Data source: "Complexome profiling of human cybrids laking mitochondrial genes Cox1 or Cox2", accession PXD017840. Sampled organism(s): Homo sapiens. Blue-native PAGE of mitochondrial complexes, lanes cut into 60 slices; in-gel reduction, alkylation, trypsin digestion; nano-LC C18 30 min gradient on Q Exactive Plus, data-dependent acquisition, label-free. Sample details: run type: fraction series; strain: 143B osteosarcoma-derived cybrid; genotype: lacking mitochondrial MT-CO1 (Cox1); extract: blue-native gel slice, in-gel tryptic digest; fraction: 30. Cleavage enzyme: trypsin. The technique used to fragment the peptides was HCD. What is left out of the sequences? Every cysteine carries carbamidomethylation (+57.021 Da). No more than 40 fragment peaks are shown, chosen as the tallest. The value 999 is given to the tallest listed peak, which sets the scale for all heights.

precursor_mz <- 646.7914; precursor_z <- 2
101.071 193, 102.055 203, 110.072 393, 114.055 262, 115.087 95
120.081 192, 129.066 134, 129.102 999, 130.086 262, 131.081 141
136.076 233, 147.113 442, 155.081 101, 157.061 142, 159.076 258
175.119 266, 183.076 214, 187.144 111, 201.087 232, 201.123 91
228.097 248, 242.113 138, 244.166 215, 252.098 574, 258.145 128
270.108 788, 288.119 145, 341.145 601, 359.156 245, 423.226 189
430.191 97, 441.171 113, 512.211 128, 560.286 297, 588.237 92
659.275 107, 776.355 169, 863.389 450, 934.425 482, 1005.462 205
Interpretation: (ac)-ASSAASSEHFEK
P(correct): 0.99
Modified residues: acetylation on the N-terminus
Mass error: +0.1 ppm
Matched intensity: 72%
Cleavages seen: 9 of 11
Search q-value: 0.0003
Organism: Homo sapiens
Order taken from the database: S7-E8, F10-E11
Ion assignments:
102.055,imm(E)
110.072,imm(H)
114.055,b(1)
120.081,imm(F)
129.102,y(1)-H2O
130.086,y(1)-NH3
131.081,SA-CO internal
147.113,y(1)
159.076,SA internal
183.076,b(2)-H2O
201.087,b(2)
258.145,y(2)-H2O
270.108,b(3)-H2O
288.119,b(3)
341.145,b(4)-H2O
359.156,b(4)
423.226,y(3)
430.191,b(5)
441.171,SSEH internal
560.286,y(4)
776.355,y(6)
863.389,y(7)
934.425,y(8)
1005.462,y(9)